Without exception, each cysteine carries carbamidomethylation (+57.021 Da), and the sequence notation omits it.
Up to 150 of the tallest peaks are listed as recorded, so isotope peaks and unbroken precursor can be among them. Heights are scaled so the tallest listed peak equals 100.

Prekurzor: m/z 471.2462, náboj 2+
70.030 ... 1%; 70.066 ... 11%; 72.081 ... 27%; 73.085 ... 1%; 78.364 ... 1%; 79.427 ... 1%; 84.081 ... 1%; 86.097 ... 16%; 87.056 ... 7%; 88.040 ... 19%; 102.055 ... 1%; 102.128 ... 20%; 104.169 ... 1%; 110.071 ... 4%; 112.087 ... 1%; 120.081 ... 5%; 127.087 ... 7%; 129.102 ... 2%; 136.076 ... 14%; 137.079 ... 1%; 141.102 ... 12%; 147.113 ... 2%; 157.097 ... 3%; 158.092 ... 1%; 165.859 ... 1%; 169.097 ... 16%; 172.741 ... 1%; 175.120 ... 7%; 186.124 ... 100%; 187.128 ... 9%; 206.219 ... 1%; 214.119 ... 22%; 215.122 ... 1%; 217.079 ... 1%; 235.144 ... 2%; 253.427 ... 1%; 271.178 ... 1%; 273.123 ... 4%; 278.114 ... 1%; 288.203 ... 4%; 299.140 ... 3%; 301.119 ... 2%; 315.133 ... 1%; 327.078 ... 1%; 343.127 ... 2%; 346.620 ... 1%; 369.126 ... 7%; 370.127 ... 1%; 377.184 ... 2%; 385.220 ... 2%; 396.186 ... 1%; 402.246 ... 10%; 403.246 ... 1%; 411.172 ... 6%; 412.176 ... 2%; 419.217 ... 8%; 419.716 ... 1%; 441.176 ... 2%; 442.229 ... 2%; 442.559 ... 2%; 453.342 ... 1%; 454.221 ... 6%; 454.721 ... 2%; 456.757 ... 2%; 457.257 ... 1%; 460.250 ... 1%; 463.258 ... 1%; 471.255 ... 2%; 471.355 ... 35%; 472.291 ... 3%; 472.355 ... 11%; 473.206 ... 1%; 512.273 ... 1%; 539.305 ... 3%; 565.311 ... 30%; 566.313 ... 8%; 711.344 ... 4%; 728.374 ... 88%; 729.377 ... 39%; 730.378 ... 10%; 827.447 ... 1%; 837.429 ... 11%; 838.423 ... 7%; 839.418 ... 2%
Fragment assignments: V immonium 72.081, V immonium iso1 73.085, L/I immonium 86.097, a1+ 87.056, R-NH3 immonium 112.087, Y immonium 136.076, Y immonium iso1 137.079, y1-NH3+ 158.092, y1+ 175.120, a2+ 186.124, a2+ iso1 187.128, b2+ 214.119, b2+ iso1 215.122, y2-NH3+ 271.178, int YN 278.114, y2+ 288.203, b3+ 377.184, y3-NH3+ 385.220, y3+ 402.246, y3+ iso1 403.246, int YYN 441.176, y4+ 565.311, y4+ iso1 566.313, y5-NH3+ 711.344, y5+ 728.374, y5+ iso1 729.377, y5+ iso2 730.378, y6+ 827.447
Match: NVYYNLR
Confidence in the match: almost certain, 99%
Close rivals: none
Mods: none | Molecular formula: C43H64N12O12 | Monoisotopic mass: 940.4767 Da | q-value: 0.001 | Protein match: Putative alpha-macroglobulin (A0A4D5RM39) | Residues: 101-107 | Observed mass: 940.478 Da | Stretches of unproven order: none

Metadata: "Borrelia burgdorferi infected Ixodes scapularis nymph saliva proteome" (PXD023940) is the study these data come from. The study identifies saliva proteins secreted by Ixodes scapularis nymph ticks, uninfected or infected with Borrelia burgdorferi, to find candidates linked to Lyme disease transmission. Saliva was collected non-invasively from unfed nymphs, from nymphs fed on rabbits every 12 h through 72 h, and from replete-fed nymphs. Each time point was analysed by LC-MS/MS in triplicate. The enzyme used for digestion was trypsin. The instrument was Q Exactive.